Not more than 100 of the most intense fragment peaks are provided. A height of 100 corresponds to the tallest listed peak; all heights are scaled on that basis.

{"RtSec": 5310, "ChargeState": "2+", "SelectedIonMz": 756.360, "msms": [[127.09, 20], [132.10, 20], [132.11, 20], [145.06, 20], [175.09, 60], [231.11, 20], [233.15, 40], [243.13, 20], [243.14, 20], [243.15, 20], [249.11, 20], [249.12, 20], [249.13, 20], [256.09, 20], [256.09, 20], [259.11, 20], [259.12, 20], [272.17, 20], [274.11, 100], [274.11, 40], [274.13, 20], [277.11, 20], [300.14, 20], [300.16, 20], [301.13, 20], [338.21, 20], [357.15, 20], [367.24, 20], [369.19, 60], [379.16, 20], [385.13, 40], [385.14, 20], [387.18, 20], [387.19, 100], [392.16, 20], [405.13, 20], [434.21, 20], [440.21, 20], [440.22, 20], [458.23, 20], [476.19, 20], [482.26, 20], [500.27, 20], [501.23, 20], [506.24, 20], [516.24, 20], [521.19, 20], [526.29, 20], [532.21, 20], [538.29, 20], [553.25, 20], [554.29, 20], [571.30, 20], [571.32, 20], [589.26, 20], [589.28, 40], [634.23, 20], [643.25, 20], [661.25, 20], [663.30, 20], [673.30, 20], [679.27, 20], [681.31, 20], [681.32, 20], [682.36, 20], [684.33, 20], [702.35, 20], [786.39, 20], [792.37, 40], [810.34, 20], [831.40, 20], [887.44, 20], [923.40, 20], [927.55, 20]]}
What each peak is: 132.10 is y1, 233.15 is y2, 681.31 is y6, 810.34 is y7, 476.19 is b5, 589.26 is b6, 702.35 is b7, 831.40 is b8, 387.19 is y4-H2O, 663.30 is y6-H2O, 684.33 is b7-H2O, 175.09 is a2, 256.09 is internal SGE-H2O, 274.11 is internal SGE, 300.16 is internal GEL, 521.19 is internal EFED
First choice: AMSGELLEFEDGTL
Conf.: 70%
Other contenders: none

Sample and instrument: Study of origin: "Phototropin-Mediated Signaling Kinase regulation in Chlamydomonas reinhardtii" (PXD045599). The specimen is from Chlamydomonas reinhardtii. Phosphoproteomics of Chlamydomonas reinhardtii wild type and phototropin mutant cells to find kinases in the phototropin signaling pathway. Cells were dark acclimated and then exposed to blue light. The digestion used trypsin. Spectra from TripleTOF 5600.